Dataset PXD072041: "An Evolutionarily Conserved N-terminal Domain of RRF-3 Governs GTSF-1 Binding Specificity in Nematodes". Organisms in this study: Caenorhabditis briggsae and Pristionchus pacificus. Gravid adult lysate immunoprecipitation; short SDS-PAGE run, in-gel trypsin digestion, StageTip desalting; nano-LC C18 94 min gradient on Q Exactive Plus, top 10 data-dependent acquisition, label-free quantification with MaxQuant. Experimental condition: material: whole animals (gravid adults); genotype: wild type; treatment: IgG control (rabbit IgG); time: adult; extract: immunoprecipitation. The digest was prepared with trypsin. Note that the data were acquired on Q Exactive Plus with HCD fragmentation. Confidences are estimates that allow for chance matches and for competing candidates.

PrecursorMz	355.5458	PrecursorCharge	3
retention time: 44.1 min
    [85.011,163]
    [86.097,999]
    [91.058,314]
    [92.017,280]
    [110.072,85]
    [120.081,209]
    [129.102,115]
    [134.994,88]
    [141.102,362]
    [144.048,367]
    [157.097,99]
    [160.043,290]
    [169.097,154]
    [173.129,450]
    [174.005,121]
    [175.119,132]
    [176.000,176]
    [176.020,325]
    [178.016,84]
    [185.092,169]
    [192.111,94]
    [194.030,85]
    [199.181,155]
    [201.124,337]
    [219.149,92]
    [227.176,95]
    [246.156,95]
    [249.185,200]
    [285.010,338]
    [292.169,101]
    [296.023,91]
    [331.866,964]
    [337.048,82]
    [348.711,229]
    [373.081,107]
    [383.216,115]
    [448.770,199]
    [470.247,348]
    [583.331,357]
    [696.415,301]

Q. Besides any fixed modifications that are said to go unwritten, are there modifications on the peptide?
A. No modification to report.

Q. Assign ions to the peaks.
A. 175.12 = y(1)+, 246.16 = y(2)+, 383.22 = y(3)+, 192.11 = y(3)++, 470.25 = y(4)+, 583.33 = y(5)+, 292.17 = y(5)++, 696.42 = y(6)+, 348.71 = y(6)++, 448.77 = y(8)++, 331.87 = y(9)+++, 169.10 = b(2)+, 141.10 = a(2)+, 86.10 = imm. L/I, 110.07 = imm. H

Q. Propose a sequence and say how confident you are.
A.
#1 APSIILSHAR: 99%